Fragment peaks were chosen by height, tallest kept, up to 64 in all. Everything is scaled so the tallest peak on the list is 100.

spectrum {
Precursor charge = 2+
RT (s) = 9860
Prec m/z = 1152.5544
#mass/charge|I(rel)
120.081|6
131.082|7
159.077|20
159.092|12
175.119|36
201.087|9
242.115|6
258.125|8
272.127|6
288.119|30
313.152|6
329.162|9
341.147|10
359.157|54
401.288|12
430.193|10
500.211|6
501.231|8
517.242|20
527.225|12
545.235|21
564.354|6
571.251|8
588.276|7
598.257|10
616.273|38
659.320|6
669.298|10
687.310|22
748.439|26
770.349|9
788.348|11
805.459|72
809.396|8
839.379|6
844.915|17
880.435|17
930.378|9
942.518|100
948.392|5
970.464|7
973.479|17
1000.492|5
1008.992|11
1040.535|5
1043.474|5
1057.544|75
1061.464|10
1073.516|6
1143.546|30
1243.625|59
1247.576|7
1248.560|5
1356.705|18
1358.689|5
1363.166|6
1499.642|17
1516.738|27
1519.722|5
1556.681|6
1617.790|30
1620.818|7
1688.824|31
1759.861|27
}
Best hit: SAEAWAATC[Carbamidomethyl]IWDHGPSYLLR
P(correct): 99%
Runners-up: -
PTMs: carbamidomethylation on C9
Formula: C104H150N28O30S
Precursor error: +6.5 ppm
Explained intensity: 88%
Source protein: Peptidase inhibitor 15 (PI15, O43692)
Measured neutral mass: 2303.094 Da
Order taken from the database: S1-A2, P15-S16
Explained peaks: 131.082 (a2); 159.077 (b2); 159.092 (imm W); 175.119 (y1); 201.087 (internal AE); 242.115 (internal GPS); 258.125 (internal AW); 272.127 (internal AEA); 288.119 (b3); 329.162 (internal AWA); 341.147 (b4-H2O); 359.157 (b4); 401.288 (y3); 517.242 (a5); 527.225 (b5-H2O); 545.235 (b5); 564.354 (y4); 588.276 (a6); 598.257 (b6-H2O); 616.273 (b6); 659.320 (a7); 669.298 (b7-H2O); 687.310 (b7); 748.439 (y6); 770.349 (b8-H2O); 805.459 (y7); 809.396 (y13²⁺); 844.915 (y14²⁺); 880.435 (y15²⁺); 930.378 (b9-H2O); 942.518 (y8); 948.392 (b9); 973.479 (y16²⁺); 1008.992 (y17²⁺); 1057.544 (y9); 1073.516 (y18²⁺); 1143.546 (precursor-H2O²⁺); 1243.625 (y10); 1356.705 (y11); 1499.642 (b13); 1516.738 (y12); 1617.790 (y13); 1688.824 (y14); 1759.861 (y15)

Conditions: Material from Homo sapiens was analysed. Sample details: material: prostate tissue (FFPE radical prostatectomy); extract: whole cell protein extract, SAX fractionated; method: Super-SILAC spike-in reference, Q Exactive. The peptides come from proteins digested with trypsin. The data were collected using HCD fragmentation.